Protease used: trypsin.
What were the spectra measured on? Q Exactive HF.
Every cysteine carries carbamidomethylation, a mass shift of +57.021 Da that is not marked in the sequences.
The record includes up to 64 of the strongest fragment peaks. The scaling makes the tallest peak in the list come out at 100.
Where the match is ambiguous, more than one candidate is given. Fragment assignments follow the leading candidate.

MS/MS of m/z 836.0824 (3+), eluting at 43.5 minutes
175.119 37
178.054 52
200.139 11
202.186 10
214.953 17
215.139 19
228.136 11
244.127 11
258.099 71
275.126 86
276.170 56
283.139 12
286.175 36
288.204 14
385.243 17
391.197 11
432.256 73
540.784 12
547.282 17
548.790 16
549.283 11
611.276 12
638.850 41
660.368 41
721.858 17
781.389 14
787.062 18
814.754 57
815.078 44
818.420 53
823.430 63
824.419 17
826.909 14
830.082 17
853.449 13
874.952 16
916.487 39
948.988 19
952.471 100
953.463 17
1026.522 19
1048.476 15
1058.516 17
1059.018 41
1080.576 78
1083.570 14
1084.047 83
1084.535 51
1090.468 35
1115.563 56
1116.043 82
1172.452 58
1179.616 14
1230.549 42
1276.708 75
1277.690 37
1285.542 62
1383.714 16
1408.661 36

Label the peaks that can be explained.
  175.119 y1 +R
  432.256 y4 +SAV
  547.282 y5 +D
  660.368 y6 +I
  823.430 y7 +Y
  952.471 y8 +E
  1080.576 y9 +K
  540.784 y9 2+
  1179.616 y10 +V
  1276.708 y11 +P
  638.850 y11 2+
  818.420 y15 2+
  874.952 y16 2+ +I
  1058.516 y19 2+ +GYM(ox)
  1116.043 y20 2+ +D
  787.062 y21 3+ +K
  276.170 b2 +FK
  391.197 b3 +D
  611.276 b5 +GY
  1230.549 b11
  1026.522 y19-CH4SO 2+
  1408.661 b13-H2O
  830.082 p-H2O 3+
  244.127 int. KD
  283.139 int. GQP
  1059.018 y19 2+ isotope

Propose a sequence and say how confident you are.
FKDGYM(ox)ISSGQPVKEYIDSAVR
How sure: very high, 99%
Also possible: n/a